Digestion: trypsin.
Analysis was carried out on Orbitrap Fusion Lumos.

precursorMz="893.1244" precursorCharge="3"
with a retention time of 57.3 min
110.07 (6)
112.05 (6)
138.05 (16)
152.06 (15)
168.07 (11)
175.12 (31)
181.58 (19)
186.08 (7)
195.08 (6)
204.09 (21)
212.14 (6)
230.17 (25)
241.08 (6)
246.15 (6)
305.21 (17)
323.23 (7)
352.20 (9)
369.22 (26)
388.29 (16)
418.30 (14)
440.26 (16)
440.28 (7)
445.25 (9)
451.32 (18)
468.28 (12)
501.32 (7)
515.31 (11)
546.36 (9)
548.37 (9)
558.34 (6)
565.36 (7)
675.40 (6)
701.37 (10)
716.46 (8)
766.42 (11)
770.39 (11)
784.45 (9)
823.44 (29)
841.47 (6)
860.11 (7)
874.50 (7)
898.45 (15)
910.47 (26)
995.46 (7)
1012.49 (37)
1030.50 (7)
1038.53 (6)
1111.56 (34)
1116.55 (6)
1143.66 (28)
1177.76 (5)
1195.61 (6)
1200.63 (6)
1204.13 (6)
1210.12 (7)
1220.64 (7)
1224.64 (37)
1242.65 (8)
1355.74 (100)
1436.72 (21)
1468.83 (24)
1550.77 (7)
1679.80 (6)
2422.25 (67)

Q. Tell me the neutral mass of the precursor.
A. Take the m/z, subtract 1.00728, multiply what remains by 3, and you get 2676.351 Da.

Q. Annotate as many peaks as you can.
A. 175.12 [y1 +R], 246.15 [y2 +A], 445.25 [y4 +AQ], 701.37 [y6 +QQ], 468.28 [b1 +(+304.21)-Y], 515.31 [b3++ +K(+304.21)E], 1143.66 [b4 +N], 1355.74 [b6 +PD], 1468.83 [b7 +I], 784.45 [b8++ +V], 841.47 [b9++ +N], 770.39 [y7-H3PO4], 898.45 [y8-H3PO4], 1012.49 [y9-H3PO4], 1111.56 [y10-H3PO4], 1224.64 [y11-H3PO4], 1436.72 [y13-H3PO4], 1550.77 [y14-H3PO4], 1679.80 [y15-H3PO4], 440.28 [a1], 305.21 [whole tag]

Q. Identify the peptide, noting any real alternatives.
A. (+304.21)-YK(+304.21)ENPDIVNQS(+79.97)QQAQAR - 99%

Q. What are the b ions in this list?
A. b1, b3, b4, b6, b7, b8 and b9.

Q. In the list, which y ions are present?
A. y1, y2, y4 and y6.